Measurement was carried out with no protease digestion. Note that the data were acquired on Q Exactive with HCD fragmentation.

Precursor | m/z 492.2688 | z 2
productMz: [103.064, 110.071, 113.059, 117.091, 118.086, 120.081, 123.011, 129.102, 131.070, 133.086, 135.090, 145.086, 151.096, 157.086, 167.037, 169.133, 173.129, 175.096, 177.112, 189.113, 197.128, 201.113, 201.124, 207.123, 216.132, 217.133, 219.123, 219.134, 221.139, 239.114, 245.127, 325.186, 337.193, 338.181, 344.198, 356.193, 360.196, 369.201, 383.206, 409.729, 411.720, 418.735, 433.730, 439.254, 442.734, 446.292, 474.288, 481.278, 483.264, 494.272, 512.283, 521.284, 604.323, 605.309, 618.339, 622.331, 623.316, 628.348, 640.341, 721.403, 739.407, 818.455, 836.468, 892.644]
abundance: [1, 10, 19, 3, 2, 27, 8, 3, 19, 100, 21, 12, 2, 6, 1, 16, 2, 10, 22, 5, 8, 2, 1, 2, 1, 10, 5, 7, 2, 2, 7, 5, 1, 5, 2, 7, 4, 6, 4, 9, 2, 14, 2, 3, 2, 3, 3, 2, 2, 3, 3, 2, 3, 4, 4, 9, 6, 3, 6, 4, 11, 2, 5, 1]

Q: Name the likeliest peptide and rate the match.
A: FPVQGVHTV
Conf.: 0.99

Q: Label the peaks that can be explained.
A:
Imm-H: 110.071
y1: 118.086
Imm-F: 120.081
y2-H2O: 201.124
a2: 217.133
y2: 219.134
b2: 245.127
internal PVQ: 325.186
y3-H2O: 338.181
b3: 344.198
y3: 356.193
b7^2: 383.206
y8-H2O^2: 409.729
y8^2: 418.735
b8^2: 433.730
internal PVQGV: 481.278
parent-H2O^2: 483.264
y5-H2O: 494.272
y5: 512.283
internal PVQGVH: 618.339
y6-H2O: 622.331
y6-NH3: 623.316
b6: 628.348
y6: 640.341
y7-H2O: 721.403
y7: 739.407
y8-H2O: 818.455
y8: 836.468

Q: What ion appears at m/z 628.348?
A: m/z 628.348 is identified as b6, representing the first 6 residues (FPVQGV), charge 1+.

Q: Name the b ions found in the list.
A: b2, b3, b6, b7 and b8.

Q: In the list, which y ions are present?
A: y1, y2, y3, y5, y6, y7 and y8.